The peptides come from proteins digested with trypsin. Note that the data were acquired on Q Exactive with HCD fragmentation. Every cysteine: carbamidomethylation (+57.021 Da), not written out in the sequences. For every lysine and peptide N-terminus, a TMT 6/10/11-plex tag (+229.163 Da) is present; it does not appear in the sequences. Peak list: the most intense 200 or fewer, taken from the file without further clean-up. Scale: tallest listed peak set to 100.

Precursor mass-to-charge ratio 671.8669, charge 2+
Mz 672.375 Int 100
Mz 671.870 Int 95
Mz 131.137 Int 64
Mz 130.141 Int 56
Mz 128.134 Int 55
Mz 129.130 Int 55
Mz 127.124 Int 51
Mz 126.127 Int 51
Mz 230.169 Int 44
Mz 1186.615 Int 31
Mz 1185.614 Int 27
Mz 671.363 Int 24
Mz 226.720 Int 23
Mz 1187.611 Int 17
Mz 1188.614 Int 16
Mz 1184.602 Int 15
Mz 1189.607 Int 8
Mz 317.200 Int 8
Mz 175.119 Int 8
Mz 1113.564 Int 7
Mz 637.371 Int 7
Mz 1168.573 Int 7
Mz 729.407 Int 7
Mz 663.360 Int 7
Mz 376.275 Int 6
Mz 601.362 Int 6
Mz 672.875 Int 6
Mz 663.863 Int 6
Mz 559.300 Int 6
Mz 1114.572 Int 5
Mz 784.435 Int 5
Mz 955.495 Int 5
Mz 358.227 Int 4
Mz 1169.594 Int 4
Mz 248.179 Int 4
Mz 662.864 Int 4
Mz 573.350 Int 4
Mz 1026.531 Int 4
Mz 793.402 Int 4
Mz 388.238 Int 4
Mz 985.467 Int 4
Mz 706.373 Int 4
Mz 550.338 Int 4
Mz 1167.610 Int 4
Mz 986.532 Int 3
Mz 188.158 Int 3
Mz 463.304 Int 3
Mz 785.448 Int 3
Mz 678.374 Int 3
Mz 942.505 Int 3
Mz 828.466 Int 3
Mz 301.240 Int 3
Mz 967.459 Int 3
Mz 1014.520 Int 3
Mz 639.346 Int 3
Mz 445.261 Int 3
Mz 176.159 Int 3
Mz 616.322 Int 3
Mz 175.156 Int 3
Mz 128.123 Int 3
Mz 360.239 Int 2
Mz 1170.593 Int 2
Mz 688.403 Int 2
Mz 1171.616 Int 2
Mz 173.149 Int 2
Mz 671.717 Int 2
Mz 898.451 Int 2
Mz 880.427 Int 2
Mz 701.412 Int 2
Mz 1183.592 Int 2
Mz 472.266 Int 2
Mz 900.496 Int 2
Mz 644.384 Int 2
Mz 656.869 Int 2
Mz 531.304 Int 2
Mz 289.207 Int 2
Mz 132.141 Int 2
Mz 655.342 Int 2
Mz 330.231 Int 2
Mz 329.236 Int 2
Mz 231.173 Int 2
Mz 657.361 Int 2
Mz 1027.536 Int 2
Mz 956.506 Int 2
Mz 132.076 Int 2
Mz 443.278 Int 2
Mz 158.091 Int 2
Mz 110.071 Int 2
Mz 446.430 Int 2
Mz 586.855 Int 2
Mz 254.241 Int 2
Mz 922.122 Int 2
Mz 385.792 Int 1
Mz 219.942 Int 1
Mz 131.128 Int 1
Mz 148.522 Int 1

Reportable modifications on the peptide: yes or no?
None to report.

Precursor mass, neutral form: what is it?
Applying (m/z − 1.00728) × 2 yields 1341.719 Da.

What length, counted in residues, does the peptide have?
It contains 9 residues.

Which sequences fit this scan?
{"SAGNFSSSK": "99%"}

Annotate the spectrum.
reporter ion	126.127
reporter ion	127.124
reporter ion	128.123
reporter ion	128.134
reporter ion	129.130
reporter ion	130.141
reporter ion	131.137
reporter ion+i	132.141
tag ion	230.169
tag ion+i	231.173
a1	289.207
b1	317.200
a2	360.239
y1	376.275
b2	388.238
b3	445.261
y2	463.304
a4	531.304
y3	550.338
b4	559.300
y4	637.371
p-H2O²⁺	662.864
p-NH3²⁺	663.360
p-NH3²⁺+i	663.863
p²⁺	671.870
p²⁺+i	672.375
p²⁺+2i	672.875
a5	678.374
b5	706.373
y5	784.435
y5+i	785.448
b6	793.402
b7	880.427
y7	955.495
y7+i	956.506
b8	967.459
y8	1026.531
y8+i	1027.536

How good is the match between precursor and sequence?
Theory gives m/z 671.8720; the error is then -7.6 ppm.

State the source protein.
Protein KAKU4 (KAKU4, Q949W6), residues 253 to 261 (not unique: other genes encoding it, 2).